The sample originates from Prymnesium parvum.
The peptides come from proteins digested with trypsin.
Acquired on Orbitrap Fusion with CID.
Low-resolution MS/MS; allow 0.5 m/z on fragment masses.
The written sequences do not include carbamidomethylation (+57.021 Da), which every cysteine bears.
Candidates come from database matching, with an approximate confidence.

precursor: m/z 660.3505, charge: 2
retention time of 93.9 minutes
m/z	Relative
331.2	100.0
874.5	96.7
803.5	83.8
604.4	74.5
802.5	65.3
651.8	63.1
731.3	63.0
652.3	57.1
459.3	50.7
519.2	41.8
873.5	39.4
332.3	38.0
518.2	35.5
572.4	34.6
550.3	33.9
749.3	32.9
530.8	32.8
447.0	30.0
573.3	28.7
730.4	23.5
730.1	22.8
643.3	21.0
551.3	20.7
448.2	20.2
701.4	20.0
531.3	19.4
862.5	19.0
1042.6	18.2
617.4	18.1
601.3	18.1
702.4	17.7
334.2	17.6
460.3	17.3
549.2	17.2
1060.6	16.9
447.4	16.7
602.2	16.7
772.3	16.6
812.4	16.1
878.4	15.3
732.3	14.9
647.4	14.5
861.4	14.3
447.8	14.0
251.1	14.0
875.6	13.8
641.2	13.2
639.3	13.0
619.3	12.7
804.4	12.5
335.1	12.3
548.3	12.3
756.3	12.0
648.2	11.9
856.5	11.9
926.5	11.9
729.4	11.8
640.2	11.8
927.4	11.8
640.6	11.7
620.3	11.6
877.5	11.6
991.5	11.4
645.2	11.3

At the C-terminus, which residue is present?
It is lysine (K).

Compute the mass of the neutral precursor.
With 1.00728 as the proton mass, (m/z − 1.00728) × 2 = 1318.686 Da.

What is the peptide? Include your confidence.
[Acetyl]-AFWATEIKPSK
Confidence: 99%

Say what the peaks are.
y3	331.2
y7	802.5
parent-H2O++	651.8
parent-NH3++	652.3
y4	459.3
y8	873.5
b4	518.2
y5	572.4
y6	701.4
y9-NH3	1042.6
b5-H2O	601.3
y4 isotope	460.3
b3	447.4
b7	861.4
b5	619.3
y8-NH3	856.5

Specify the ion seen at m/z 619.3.
m/z 619.3 is assigned as b5, that is, the first 5 residues (AFWAT), charge 1+.